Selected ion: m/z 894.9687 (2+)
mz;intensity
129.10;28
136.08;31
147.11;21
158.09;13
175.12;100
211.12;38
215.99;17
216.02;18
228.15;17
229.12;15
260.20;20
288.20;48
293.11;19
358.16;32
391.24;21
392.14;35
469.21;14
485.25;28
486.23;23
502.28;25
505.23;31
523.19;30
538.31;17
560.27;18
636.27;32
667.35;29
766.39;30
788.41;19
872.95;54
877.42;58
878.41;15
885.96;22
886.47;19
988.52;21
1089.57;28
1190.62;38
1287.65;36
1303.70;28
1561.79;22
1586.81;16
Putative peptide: AREELTTSLATNPMVR - secure
Modifications: none
Calculated monoisotopic mass: 1787.9200 Da
Precursor mass error: +1.6 ppm
Bond coverage: 8 of 15
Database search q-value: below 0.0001
From protein: Secretory carrier-associated membrane protein (EmuJ_001016100, A0A068YJU6)
Position in protein: 295-310
Neutral mass: 1787.923 Da
Residues whose order the peaks leave open: A1-R2, S8-L9, A10-N12, P13-V15
Ions assigned:
175.12,y1
211.12,b2-NH3
1190.62,y11
1287.65,b12
1303.70,y12
485.25,y4-NH3
1089.57,y10
502.28,y4
486.23,b4
1561.79,y14
885.96,prec-H2O++
988.52,y9
788.41,y7
228.15,b2
469.21,b4-NH3
158.09,y1-NH3

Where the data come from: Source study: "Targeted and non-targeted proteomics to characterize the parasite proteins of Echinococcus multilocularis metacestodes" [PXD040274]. Sample species: Echinococcus multilocularis. The study characterises the proteome of in vitro grown Echinococcus multilocularis metacestodes, comparing vesicle tissue, vesicle fluid and conditioned culture medium, plus vesicle fluid from infected mice, and uses targeted proteomics to follow uptake of HA-tagged antigen B subunits. Sample conditions: material: metacestode vesicle tissue; method: nanoLC C18, Q Exactive, data-dependent label-free. Peptides were generated by digestion with trypsin. Spectra were acquired by HCD fragmentation.